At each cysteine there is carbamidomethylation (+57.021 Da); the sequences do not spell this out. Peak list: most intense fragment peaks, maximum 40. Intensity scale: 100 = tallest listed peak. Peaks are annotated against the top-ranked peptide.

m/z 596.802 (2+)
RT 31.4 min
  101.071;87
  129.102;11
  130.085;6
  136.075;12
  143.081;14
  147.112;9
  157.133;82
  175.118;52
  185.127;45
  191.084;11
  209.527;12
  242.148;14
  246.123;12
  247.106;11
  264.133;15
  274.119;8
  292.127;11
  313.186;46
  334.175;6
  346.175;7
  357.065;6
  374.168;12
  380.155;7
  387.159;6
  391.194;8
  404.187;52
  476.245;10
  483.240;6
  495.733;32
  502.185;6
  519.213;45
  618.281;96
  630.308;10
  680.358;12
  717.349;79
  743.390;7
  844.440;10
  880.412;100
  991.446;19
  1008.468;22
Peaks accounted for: 175.12: y1, 404.19: y3, 519.21: y4, 618.28: y5, 717.35: y6, 880.41: y7, 1008.47: y8, 185.13: b2, 313.19: b3, 476.25: b4, 387.16: y3-NH3, 502.19: y4-NH3, 991.45: y8-NH3, 495.73: y8-H2O 2+, 157.13: a2, 242.15: LQ internal, 264.13: QY-CO internal, 292.13: QY internal, 391.19: QYV internal, 101.07: immonium Q, 136.08: immonium Y
Assignment: ALQYVVDNDR
Probability correct: 99%
Molecular formula: C51H81N15O18
Share of listed intensity explained: 82%

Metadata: The protease here was trypsin. Instrument of acquisition: Q Exactive HF-X.